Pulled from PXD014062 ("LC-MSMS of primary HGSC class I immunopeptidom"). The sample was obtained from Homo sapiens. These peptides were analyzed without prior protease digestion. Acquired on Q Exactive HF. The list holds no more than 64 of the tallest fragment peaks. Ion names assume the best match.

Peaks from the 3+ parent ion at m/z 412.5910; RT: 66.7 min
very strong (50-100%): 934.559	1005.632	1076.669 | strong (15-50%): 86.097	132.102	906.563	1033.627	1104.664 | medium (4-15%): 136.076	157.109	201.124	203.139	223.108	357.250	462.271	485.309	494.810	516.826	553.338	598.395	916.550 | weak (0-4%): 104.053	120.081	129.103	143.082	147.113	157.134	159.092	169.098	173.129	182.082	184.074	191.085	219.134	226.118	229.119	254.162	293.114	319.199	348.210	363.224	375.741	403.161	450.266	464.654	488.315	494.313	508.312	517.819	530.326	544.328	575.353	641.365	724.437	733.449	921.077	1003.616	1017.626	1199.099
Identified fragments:
m/z 1005.63: a_9+
m/z 1076.67: a_10+
m/z 934.56: b_8+
m/z 1033.63: b_9+
m/z 86.10: imm L/I
m/z 132.10: y_1+
m/z 1104.66: b_10+
m/z 906.56: a_8+
m/z 916.55: b_8-H2O+
m/z 203.14: y_2+
m/z 733.45: b_6-NH3+
m/z 544.33: b_10-NH3++
m/z 375.74: b_6++
m/z 508.31: b_9-H2O++
m/z 319.20: b_5++
m/z 254.16: b_2+
Call: RPVQRLPSVAL (99%)
Modified residues: none; Molecular formula: C55H98N18O14; Calculated mass: 1234.7510 Da; Precursor mass error: +0.1 ppm